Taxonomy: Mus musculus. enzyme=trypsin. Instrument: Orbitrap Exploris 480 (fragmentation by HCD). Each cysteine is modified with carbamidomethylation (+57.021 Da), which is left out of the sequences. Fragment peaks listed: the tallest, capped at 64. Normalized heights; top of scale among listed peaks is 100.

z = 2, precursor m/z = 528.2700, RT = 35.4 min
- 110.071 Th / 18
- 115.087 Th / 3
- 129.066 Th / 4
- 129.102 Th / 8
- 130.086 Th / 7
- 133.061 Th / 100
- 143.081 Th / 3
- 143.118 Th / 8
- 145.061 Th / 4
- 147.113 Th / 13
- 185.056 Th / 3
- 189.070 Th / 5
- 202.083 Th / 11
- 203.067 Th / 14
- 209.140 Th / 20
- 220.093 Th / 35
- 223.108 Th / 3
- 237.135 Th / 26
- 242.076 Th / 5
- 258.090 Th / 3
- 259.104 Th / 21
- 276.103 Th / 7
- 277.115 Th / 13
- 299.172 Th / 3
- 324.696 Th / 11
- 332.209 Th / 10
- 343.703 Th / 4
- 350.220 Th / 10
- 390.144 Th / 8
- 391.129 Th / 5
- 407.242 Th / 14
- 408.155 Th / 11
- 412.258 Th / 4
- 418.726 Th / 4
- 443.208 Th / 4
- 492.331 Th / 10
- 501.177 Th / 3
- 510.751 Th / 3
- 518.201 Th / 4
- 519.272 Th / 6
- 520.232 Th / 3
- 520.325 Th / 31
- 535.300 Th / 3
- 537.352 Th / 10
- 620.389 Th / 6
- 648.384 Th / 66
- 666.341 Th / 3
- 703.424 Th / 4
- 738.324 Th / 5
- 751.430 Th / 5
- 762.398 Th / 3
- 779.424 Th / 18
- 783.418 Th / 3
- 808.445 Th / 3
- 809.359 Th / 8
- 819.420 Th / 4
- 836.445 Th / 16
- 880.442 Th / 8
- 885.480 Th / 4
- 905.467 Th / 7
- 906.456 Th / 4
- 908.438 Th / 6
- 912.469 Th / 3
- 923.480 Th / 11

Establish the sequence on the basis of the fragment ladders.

Given a precursor m/z of 528.2700 and a charge of 2+, the neutral mass equals 1054.525 Da.

y ions, from the C-terminus, starting at water plus a proton (19.018):
y1 133.061: +114.043 = N
y2 220.093: +87.032 = S
y3 277.115: +57.022 = G
y4 408.155: +131.040 = M
Mass difference, last y ion to MH+: 647.38 = a gap (residues unknown)

b ladder from the N-terminus, baseline proton = 1.007:
b2 237.135: +236.128 = a gap consistent with H + V
b3 350.220: +113.085 = L/I
b4 407.242: +57.022 = G
b5 520.325: +113.083 = L/I
b6 648.384: +128.059 = Q
b7 779.424: +131.040 = M
b8 836.445: +57.021 = G
b9 923.480: +87.035 = S
Subtracting water and the last b ion from MH+: 114.04 = N

Sequence with mass gaps: <236.128>LGLQMGSN. Any L could be I.

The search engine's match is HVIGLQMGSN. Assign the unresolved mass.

- HV: calculated 236.127, observed 236.128
Total: 1054.523 Da calculated, 1054.525 Da from the precursor.

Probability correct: 99%
Fragment assignments: immonium H = 110.071, y(1)+ = 133.061, GS internal = 145.061, MG internal = 189.070, y(2)-H2O+ = 202.083, y(2)-NH3+ = 203.067, a(2)+ = 209.140, y(2)+ = 220.093, b(2)+ = 237.135, MGS-H2O internal = 258.090, y(3)-H2O+ = 259.104, MGS internal = 276.103, y(3)+ = 277.115, GLQ internal = 299.172, b(6)++ = 324.696, b(3)-H2O+ = 332.209, b(3)+ = 350.220, y(4)-H2O+ = 390.144, y(4)-NH3+ = 391.129, b(4)+ = 407.242, y(4)+ = 408.155, IGLQ internal = 412.258, b(8)++ = 418.726, a(5)+ = 492.331, y(5)-H2O+ = 518.201, b(5)+ = 520.325, a(6)+ = 620.389, b(6)+ = 648.384, a(7)+ = 751.430, b(7)-NH3+ = 762.398, b(7)+ = 779.424, b(8)-NH3+ = 819.420, b(8)+ = 836.445, b(9)-H2O+ = 905.467, b(9)-NH3+ = 906.456, b(9)+ = 923.480